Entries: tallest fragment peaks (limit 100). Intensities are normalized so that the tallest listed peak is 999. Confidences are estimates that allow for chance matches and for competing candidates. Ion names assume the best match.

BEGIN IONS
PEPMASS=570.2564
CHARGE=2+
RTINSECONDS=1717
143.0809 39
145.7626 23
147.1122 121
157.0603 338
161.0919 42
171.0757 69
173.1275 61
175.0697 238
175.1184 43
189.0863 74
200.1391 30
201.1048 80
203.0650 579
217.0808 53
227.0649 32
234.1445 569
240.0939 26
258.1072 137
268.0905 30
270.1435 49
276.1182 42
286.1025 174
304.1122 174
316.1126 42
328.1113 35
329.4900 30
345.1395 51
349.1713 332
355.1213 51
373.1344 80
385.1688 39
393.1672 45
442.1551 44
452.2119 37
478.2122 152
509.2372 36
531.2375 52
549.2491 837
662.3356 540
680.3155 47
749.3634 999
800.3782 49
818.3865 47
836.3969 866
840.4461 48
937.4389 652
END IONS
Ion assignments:
- 147.11: y1 +K
- 234.14: y2 +S
- 349.17: y3 +D
- 478.21: y4 +E
- 549.25: y5 +A
- 662.34: y6 +I
- 749.36: y7 +S
- 836.40: y8 +S
- 937.44: y9 +T
- 203.07: b2 +SD
- 304.11: b3 +T
- 531.24: y5-H2O
- 818.39: y8-H2O
- 286.10: b3-H2O
- 373.13: b4-H2O
- 175.07: a2
- 276.12: a3
- 161.09: internal-TS-CO
- 171.08: internal-TS-H2O
- 189.09: internal-TS
- 217.08: internal-DT
- 316.11: internal-AED
First choice: SDTSSIAEDSK (confidence 99%)
Monoisotopic mass: 1138.4990 Da
Bond coverage: 9 of 10
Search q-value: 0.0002
Residues the ladder does not order: S1-D2

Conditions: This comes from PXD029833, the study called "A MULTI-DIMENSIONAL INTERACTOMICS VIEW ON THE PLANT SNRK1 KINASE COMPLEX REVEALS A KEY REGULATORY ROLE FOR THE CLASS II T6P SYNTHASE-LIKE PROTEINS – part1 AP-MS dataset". The specimen is from Arabidopsis thaliana. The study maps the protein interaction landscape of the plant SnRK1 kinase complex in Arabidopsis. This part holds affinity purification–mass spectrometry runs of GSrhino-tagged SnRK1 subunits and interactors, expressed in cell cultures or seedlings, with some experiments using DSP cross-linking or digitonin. Protease for the digest: trypsin.